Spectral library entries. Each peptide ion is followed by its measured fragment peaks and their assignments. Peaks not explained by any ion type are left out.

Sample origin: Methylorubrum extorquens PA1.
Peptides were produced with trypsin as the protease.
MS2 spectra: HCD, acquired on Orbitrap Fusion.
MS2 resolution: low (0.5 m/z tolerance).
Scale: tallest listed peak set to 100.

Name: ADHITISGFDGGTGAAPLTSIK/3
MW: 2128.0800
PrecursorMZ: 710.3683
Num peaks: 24
120.2 56 imm(F)
324.1 44 b3
329.8 25 y6++
437.3 37 b4
448.3 19 y4
510.4 15 a5
520.3 18 b5-H2O
538.2 26 b5
628.1 22 b13-H2O++
633.4 46 b6-H2O
634.4 18 b6-H2O 13C
651.4 38 b6
652.4 16 b6 13C
658.5 100 y6
704.8 38 precursor-H2O+++
729.5 83 y7
730.5 47 y7 13C
738.5 21 b7
800.6 52 y8
801.7 30 y8 13C
857.6 92 y9
858.6 37 y9 13C
942.6 15 b9
1054.7 29 y12-H2O
Confidence: 0.99

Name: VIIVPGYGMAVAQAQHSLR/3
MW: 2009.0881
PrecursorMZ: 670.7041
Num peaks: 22
136.3 5 imm(Y)
175.2 3 y1
185.1 32 a2
213.1 57 b2
326.2 28 b3
375.2 5 y3
512.3 4 y4
529.3 15 y15+++
640.7 9 y5
711.4 4 y6
716.6 8 y13++
745.1 8 y14++
793.5 100 y15++
839.5 14 y7
842.9 16 y16++
899.8 5 y17++
910.7 18 y8
911.6 5 y8 13C
1009.6 10 y9
1080.9 11 y10
1211.8 6 y11
1268.8 5 y12
Confidence: 0.99